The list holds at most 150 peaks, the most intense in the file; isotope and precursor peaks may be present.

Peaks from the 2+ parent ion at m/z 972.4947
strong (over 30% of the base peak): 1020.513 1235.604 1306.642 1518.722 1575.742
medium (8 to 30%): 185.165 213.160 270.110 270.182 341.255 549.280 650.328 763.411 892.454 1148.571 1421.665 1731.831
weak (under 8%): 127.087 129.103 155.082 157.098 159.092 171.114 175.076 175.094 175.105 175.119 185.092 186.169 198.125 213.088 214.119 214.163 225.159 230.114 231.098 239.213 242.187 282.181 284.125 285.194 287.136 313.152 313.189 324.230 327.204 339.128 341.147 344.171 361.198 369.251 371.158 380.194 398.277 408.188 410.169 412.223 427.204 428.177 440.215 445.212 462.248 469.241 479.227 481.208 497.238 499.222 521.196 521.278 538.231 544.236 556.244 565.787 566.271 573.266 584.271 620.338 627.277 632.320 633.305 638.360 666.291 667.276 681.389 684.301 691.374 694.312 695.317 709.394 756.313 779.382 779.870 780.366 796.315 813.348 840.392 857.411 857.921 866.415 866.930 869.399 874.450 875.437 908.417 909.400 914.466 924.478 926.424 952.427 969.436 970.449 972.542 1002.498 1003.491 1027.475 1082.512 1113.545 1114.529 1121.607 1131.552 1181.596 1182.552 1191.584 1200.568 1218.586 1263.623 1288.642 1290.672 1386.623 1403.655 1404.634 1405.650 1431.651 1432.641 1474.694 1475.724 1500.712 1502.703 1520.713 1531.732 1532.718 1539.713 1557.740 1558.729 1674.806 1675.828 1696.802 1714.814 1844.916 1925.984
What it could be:
* VLGVGPDASQQEITSTWR (secure, 99%)
Mods: none
Theoretical neutral mass: 1942.9749 Da
Matched intensity: 86%
Bond coverage: 17 of 17
Species: Trichoplusia ni
Residues the ladder does not order: none
Assigned peaks:
127.087 → internal GP-CO
129.103 → internal GV-CO
155.082 → internal GP
157.098 → internal GV
159.092 → W immonium
171.114 → internal LG
175.119 → y1
185.092 → internal PD-CO
185.165 → a2
186.169 → a2 M+1
213.088 → internal PD
213.160 → b2
214.119 → internal GVG
214.163 → b2 M+1
242.187 → a3
270.110 → internal GPD
270.182 → b3
284.125 → internal PDA
287.136 → internal ASQ
327.204 → internal LGVG
341.147 → internal GPDA
341.255 → a4
344.171 → y2-NH3
361.198 → y2
369.251 → b4
371.158 → internal PDAS
462.248 → y3
549.280 → y4
565.787 → y9-H2O(2+)
566.271 → y9-NH3(2+)
620.338 → b7-H2O
627.277 → internal PDASQQ
632.320 → y5-H2O
633.305 → y5-NH3
650.328 → y5
681.389 → a8
691.374 → b8-H2O
709.394 → b8
763.411 → y6
857.411 → y16-H2O(2+)
866.415 → y16(2+)
874.450 → y7-H2O
892.454 → y7
924.478 → b10
1002.498 → y8-H2O
1003.491 → y8-NH3
1020.513 → y8
1131.552 → y9-NH3
1148.571 → y9
1218.586 → y10-NH3
1235.604 → y10
1306.642 → y11
1403.655 → y12-H2O
1404.634 → y12-NH3
1421.665 → y12
1500.712 → y13-H2O
1518.722 → y13
1557.740 → y14-H2O
1558.729 → y14-NH3
1575.742 → y14
1674.806 → y15
1714.814 → y16-NH3
1731.831 → y16
1844.916 → y17

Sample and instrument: Organisms in this study: Spodoptera frugiperda and Trichoplusia ni. Sample details: strain: High Five; material: cells; extract: tryptic peptides, high pH reversed-phase prefractionated; method: MaxQuant Andromeda peak list, HCD FTMS. The proteins underwent trypsin digestion. Note that fragments of known charge are reported as if singly charged.